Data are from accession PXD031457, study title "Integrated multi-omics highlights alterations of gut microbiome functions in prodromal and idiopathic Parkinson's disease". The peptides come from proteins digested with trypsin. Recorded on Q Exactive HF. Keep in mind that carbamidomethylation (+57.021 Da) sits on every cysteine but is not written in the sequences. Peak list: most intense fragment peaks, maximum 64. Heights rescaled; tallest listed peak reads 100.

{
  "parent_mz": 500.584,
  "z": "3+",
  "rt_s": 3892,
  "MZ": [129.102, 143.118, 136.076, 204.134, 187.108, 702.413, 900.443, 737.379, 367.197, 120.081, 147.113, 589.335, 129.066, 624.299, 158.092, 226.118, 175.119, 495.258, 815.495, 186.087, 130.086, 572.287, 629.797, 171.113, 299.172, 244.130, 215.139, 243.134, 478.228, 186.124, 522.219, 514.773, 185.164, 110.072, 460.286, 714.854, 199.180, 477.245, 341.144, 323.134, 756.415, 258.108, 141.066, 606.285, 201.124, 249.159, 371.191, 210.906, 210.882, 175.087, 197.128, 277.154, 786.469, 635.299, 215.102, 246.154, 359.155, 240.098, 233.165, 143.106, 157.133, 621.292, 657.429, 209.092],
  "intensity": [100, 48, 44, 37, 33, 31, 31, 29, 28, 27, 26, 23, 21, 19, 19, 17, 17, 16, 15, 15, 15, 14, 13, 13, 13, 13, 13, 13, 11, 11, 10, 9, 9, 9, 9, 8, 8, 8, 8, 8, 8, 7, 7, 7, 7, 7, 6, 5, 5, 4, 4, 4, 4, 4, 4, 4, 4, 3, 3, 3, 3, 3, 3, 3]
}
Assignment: AGIDDKYLEQYGK, 0.99
Mods: none
Formula: C67H102N16O23
Calculated monoisotopic mass: 1498.7304 Da
Explained intensity: 55%
Bonds covered: 12 of 12
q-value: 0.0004
Measured neutral mass: 1498.730 Da
Residues whose order the peaks leave open: none
Interpreted peaks: b2 = 129.066, y1-18 = 129.102, y1-17 = 130.086, immonium Y = 136.076, y1 = 147.113, y2-18 = 186.124, y2-17 = 187.108, y2 = 204.134, int. DDK = 359.155, y3 = 367.197, int. LEQ = 371.191, y4-18 = 477.245, y4-17 = 478.228, y4 = 495.258, y8^2+ = 514.773, int. DDKY = 522.219, y9^2+ = 572.287, y5-18 = 606.285, y10-17^2+ = 621.292, y5 = 624.299, y10^2+ = 629.797, y12^2+ = 714.854, y6 = 737.379, y7 = 900.443